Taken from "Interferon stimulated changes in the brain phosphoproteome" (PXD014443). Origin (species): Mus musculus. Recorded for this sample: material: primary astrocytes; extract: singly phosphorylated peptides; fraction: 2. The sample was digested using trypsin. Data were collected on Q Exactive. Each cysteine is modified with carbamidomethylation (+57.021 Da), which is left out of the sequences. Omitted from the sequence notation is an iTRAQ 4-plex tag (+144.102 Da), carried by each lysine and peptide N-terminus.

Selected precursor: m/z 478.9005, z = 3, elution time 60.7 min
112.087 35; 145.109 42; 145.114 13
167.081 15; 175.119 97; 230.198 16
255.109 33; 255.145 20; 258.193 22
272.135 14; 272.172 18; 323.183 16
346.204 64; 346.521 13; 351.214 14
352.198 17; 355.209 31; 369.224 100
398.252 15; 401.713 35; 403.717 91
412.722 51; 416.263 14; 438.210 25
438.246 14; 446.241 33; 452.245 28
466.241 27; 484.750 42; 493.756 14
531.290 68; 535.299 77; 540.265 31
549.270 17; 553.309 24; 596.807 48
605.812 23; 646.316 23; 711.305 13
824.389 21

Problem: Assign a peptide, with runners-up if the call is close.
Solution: LASDDRPS[+79.9663]PPR
P(correct): 99%

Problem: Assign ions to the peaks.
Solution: 112.087 Imm-R-NH3, 145.109 tag ion, 175.119 y(1), 230.198 a(1), 255.145 y(2)-NH3, 258.193 b(1), 272.135 internal-DR, 272.172 y(2), 346.204 y(6)-H3PO4²⁺, 351.214 y(3)-H2O, 352.198 y(3)-NH3, 369.224 y(3), 398.252 b(3)-H2O, 401.713 b(6)²⁺, 403.717 y(7)-H3PO4²⁺, 416.263 b(3), 438.246 y(4)-H3PO4, 446.241 prec-H3PO4³⁺, 484.750 b(8)-H3PO4²⁺, 531.290 b(4), 535.299 y(5)-H3PO4, 540.265 y(10)-H3PO4²⁺, 646.316 b(5)

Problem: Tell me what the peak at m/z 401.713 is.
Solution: You are looking at b(6)²⁺ at m/z 401.713, which corresponds to the first 6 residues (LASDDR), charge 2+.

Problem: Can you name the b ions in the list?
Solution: b1, b3, b4, b5 and b6.

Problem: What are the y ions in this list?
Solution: y1, y2 and y3.

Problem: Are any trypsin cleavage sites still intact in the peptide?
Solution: Missed sites: 0.